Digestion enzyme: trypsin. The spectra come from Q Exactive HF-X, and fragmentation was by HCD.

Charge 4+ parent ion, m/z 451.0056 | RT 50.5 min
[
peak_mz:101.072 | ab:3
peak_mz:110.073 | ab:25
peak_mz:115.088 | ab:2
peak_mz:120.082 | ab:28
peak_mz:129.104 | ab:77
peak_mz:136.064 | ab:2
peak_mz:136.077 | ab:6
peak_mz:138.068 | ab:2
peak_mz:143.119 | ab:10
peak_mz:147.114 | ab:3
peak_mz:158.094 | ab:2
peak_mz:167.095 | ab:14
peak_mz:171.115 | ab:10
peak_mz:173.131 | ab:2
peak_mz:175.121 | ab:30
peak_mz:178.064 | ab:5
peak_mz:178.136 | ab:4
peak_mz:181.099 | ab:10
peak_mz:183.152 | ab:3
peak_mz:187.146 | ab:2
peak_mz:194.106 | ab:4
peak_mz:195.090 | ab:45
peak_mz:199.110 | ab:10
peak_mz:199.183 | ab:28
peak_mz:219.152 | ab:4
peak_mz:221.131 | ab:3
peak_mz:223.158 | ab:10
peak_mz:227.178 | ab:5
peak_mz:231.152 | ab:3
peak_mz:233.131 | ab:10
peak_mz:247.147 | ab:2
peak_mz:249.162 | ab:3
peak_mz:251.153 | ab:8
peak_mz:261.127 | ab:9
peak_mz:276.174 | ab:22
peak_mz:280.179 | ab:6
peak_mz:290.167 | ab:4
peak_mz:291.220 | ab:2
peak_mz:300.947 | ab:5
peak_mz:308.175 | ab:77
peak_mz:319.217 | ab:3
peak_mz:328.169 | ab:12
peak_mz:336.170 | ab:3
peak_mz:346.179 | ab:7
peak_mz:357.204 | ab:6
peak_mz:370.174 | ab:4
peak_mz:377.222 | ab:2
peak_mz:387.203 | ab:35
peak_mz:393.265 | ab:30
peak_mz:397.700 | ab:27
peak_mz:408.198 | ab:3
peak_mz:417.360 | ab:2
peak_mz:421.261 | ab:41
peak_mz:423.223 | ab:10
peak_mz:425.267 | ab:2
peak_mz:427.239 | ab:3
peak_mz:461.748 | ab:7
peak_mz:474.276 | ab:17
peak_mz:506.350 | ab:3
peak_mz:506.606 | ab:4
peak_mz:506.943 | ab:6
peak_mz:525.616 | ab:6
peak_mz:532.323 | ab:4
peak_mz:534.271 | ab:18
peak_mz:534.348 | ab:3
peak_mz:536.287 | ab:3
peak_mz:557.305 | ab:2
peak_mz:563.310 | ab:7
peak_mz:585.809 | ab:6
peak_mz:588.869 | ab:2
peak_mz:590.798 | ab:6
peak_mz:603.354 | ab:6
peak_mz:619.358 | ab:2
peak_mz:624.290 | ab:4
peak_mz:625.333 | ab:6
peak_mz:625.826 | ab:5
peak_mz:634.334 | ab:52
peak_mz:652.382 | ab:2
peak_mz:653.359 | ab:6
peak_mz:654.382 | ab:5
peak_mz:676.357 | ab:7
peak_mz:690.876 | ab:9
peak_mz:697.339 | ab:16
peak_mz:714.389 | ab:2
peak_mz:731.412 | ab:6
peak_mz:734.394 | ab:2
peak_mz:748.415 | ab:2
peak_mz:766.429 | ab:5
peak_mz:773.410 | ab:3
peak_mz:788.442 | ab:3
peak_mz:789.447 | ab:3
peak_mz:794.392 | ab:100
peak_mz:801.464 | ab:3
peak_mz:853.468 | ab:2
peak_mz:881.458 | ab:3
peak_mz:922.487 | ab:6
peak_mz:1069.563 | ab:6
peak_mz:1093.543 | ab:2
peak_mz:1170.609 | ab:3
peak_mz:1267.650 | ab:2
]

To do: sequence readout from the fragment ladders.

The precursor's neutral mass is 1799.993 Da, given m/z 451.0056 and charge 4+.

y-ion ladder, read starting at the C-terminus, from H2O plus a proton (19.018):
y1 175.121: +156.103 = R
y3 387.203: +212.082 = possibly D + P (order not shown)
y4 534.271: +147.068 = F
y5 697.339: +163.068 = Y
y6 794.392: +97.053 = P
y7 922.487: +128.095 = K
y8 1069.563: +147.076 = F
y9 1170.609: +101.046 = T
Last y -> MH+ (whole peptide): 630.39 = a stretch that the mass alone does not identify

b ions read from the N-terminal end; the starting point is a proton (1.007):
b2 227.178: +226.171 = maybe L/I + L/I
b4 421.261: +194.083 = possibly G + H (order not shown)
b5 534.348: +113.087 = L/I

From b 534.348, y 1170.609 and the neutral mass: 97.05 = P

What the steps support is <226.171><194.083>LPTFKPYF<212.082>R; they leave the rest open. Mass does not tell L from I, so L stands for either.

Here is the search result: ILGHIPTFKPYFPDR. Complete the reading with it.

IL accounts for the 226.171 gap (calc. 226.168).
GH accounts for the 194.083 gap (calc. 194.080).
PD accounts for the 212.082 gap (calc. 212.080).
The peptide's calculated mass is 1799.972 Da.

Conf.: confident, 99%
Matched peaks:
H immonium: 110.073
F immonium: 120.082
Y immonium: 136.077
internal LG-CO: 143.119
y1-NH3: 158.094
internal GH-CO: 167.095
internal LG: 171.115
y1: 175.121
internal PT-H2O: 181.099
y3++: 194.106
internal GH: 195.090
internal PT: 199.110
a2: 199.183
internal HI-CO: 223.158
b2: 227.178
internal PY-CO: 233.131
internal HI: 251.153
internal PY: 261.127
internal FK: 276.174
internal LGH: 308.175
internal PTF-H2O: 328.169
internal PTF: 346.179
y3-NH3: 370.174
internal TFK: 377.222
y3: 387.203
a4: 393.265
y6++: 397.700
internal PYF: 408.198
b4: 421.261
y10+++: 423.223
y7++: 461.748
internal PTFK: 474.276
a5: 506.350
y12+++: 506.606
y12+++ isotope: 506.943
y13+++: 525.616
y4: 534.271
b5: 534.348
y14+++: 563.310
y9++: 585.809
y10-H2O++: 625.333
y10-NH3++: 625.826
y10++: 634.334
y11++: 690.876
y5: 697.339
internal PTFKPY: 734.394
y6: 794.392
y7: 922.487
y8: 1069.563
y9: 1170.609